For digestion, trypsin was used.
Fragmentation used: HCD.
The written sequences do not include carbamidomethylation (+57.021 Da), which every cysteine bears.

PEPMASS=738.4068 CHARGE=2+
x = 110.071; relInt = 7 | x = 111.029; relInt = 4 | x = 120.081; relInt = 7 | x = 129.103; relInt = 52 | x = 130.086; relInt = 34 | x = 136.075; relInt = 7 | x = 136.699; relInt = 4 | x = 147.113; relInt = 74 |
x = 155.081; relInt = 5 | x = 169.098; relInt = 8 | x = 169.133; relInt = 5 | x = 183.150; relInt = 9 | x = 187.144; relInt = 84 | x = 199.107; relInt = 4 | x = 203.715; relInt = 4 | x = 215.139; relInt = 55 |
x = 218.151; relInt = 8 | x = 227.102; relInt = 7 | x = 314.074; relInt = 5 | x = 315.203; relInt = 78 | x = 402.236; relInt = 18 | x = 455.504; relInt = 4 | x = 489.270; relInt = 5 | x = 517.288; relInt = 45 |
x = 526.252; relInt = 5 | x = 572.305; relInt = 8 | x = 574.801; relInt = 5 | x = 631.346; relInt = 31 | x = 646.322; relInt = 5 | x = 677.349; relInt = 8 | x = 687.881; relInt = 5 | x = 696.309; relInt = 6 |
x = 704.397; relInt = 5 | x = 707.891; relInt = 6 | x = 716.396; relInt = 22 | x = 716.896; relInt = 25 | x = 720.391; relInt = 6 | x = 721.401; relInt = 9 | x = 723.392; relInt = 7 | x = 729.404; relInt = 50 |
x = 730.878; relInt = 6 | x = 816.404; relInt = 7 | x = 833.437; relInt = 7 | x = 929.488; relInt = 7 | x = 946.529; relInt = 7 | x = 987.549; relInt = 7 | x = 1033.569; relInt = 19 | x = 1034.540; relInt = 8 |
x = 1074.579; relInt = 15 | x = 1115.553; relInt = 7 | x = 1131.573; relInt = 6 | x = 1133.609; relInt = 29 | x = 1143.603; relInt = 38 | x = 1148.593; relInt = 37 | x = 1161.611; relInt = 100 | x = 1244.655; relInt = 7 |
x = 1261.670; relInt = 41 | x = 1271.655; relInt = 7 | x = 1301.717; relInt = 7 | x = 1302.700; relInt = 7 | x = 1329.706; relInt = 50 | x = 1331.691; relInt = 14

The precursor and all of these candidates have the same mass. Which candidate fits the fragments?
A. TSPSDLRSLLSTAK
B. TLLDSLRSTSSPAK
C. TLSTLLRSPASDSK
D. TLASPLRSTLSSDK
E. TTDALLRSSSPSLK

Answer B: TLLDSLRSTSSPAK. Series b and y, matched ions: 4 for A, 20 for B, 6 for C, 6 for D and 3 for E.

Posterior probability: 99%
Peak labels:
ion	m/z
y1-18	129.103
y1-17	130.086
y1	147.113
int. PA	169.098
a2	187.144
b2	215.139
y2	218.151
y3	315.203
y4	402.236
y5	489.270
y10^2+	517.288
y6-18	572.305
y11^2+	574.801
y12^2+	631.346
y7	677.349
y13^2+	687.881
precursor-18^2+	729.404
y8	833.437
y9	946.529
b9	987.549
y10	1033.569
b10	1074.579
y11-17	1131.573
b11-18	1143.603
y11	1148.593
b11	1161.611
y12-17	1244.655
y12	1261.670
b13	1329.706